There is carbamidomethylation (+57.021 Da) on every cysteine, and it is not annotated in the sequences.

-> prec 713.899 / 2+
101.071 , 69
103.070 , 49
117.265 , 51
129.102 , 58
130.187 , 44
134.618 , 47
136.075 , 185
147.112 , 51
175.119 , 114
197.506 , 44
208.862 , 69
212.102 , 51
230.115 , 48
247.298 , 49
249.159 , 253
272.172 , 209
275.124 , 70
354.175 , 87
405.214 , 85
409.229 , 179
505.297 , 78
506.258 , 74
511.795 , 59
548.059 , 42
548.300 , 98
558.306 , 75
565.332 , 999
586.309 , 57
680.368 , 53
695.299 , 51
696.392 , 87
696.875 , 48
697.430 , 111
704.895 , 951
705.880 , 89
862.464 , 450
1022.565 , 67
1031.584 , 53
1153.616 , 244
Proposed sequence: YIQTLKDHRPR [0.99]
Modifications: none
Chemical formula: C63H103N21O17
Calculated mass: 1425.7841 Da
Intensity explained: 67%
Cleavages seen: 6 of 10
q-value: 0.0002
Organism: Homo sapiens
Observed mass: 1425.783 Da
Residues the ladder does not order: Y1-Q3, L5-K6, H8-R9
Peak labels:
- 175.119: y1
- 272.172: y2
- 565.332: y4
- 680.368: y5
- 511.795: y8++
- 405.214: b3
- 506.258: b4
- 862.464: b7
- 548.300: y4-NH3
- 249.159: a2
- 704.895: precursor-H2O++
- 212.102: int. QT-H2O
- 230.115: int. QT
- 101.071: imm. Q
- 136.075: imm. Y

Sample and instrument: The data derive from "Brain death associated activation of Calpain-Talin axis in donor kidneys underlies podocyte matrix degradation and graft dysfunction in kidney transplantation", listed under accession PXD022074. Biological source: Homo sapiens. The sample: run type: fraction series; material: kidney cortex biopsy, pooled; fraction: gel slice 15. The proteins were cleaved with trypsin. Run on Q Exactive HF.